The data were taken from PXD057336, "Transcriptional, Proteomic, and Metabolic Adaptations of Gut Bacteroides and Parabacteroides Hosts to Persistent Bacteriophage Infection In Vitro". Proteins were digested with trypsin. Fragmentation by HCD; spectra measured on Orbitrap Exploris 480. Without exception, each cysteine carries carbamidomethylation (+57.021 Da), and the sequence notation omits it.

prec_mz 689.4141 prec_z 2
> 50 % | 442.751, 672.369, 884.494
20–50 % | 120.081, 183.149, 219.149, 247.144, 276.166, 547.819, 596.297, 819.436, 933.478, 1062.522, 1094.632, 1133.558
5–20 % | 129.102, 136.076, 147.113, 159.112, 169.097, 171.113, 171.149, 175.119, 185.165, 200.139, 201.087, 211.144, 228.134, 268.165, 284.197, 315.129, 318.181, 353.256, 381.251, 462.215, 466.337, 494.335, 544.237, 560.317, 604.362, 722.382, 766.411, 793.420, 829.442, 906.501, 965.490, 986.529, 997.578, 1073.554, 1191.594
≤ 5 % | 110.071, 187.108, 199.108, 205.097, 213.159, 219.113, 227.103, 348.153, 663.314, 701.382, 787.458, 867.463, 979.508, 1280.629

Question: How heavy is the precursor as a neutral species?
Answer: (m/z − 1.00728) × 2 = 1376.814 Da.

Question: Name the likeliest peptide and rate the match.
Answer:
* LGLPIPNIKQER (prob. 99%)

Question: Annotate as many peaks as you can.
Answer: 175.119 = y_1 +R, 560.317 = y_4 +KQE, 884.494 = y_7 +PNI, 442.751 = y_7++, 997.578 = y_8 +I, 1094.632 = y_9 +P, 547.819 = y_9++, 604.362 = y_10++ +L, 171.113 = b_2 +LG, 284.197 = b_3 +L, 381.251 = b_4 +P, 494.335 = b_5 +I, 867.463 = y_7-NH3, 353.256 = a_4, 466.337 = a_5, 268.165 = int. GLP

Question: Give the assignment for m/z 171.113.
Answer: The signal at m/z 171.113 corresponds to b_2, namely the first 2 residues (LG), charge 1+.